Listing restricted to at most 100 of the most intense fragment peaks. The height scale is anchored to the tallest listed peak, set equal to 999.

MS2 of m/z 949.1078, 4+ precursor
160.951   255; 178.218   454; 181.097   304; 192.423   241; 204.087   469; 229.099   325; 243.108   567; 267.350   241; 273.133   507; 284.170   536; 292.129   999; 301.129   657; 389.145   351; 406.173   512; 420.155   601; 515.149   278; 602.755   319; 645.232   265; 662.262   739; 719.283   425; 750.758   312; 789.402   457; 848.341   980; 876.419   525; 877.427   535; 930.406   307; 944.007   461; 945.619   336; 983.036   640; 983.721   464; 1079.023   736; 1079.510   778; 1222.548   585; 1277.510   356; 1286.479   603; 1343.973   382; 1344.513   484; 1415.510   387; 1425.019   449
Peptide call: C(pyrocam)IYQNWVC(cam)DGEDDC(cam)KDNGDEDGC(cam)ESGPHDVHK (prob. 0.40); or another sequence or form (prob. 0.60)
Precursor neutral mass: 3792.402 Da
Fragment ions: 848.34 -> b6, 662.26 -> b5, 1286.48 -> y23(2+), 420.16 -> b3, 1222.55 -> y11, 284.17 -> y2, 877.43 -> y8 13C, 876.42 -> y8, 406.17 -> internal YQN, 789.40 -> y7, 719.28 -> y19(3+), 1415.51 -> y25-NH3(2+), 1343.97 -> y24(2+), 229.10 -> a2, 602.76 -> y11-H2O(2+), 645.23 -> b5-NH3

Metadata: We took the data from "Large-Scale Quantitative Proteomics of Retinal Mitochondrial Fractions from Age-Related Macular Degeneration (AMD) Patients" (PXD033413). The biological material was derived from Homo sapiens. The proteins were cleaved with trypsin. Data acquired on Orbitrap Fusion Lumos.